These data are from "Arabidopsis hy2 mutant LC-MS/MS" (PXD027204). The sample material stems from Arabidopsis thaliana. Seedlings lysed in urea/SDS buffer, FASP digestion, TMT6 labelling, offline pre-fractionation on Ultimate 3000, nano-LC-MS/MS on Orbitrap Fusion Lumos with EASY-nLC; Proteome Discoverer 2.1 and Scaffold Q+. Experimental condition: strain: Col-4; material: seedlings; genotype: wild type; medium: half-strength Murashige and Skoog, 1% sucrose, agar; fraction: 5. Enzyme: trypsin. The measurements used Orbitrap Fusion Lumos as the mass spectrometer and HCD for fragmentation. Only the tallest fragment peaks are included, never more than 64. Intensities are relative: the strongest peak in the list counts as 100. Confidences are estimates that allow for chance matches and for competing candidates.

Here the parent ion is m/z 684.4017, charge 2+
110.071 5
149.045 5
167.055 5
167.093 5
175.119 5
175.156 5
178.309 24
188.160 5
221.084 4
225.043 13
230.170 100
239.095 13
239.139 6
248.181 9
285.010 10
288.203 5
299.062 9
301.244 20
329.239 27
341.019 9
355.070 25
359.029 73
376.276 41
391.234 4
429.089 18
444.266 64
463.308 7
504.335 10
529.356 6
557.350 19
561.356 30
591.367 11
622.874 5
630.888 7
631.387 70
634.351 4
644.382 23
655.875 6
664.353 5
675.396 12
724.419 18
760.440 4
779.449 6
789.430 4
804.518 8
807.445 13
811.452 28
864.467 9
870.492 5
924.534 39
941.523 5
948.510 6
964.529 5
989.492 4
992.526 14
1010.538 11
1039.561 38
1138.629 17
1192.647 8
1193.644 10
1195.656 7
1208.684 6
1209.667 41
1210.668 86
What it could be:
1) (tmt)-VDLSYGQK(tmt) (confidence 0.99)
Modifications: a TMT 6/10/11-plex tag on the N-terminus and a TMT 6/10/11-plex tag on K8; Molecular formula: C56[13C]8H104N12[15N]2O18; Explained intensity: 47%; Cleavages seen: 7 of 7; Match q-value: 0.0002
Marked peaks:
376.276,y1+
504.335,y2+
561.356,y3+
724.419,y4+
811.452,y5+
924.534,y6+
1039.561,y7+
329.239,b1+
444.266,b2+
557.350,b3+
644.382,b4+
807.445,b5+
864.467,b6+
992.526,b7+
789.430,b5-H2O+
301.244,a1+
529.356,a3+
779.449,a5+
964.529,a7+
675.396,parent-H2O++
230.170,intact tag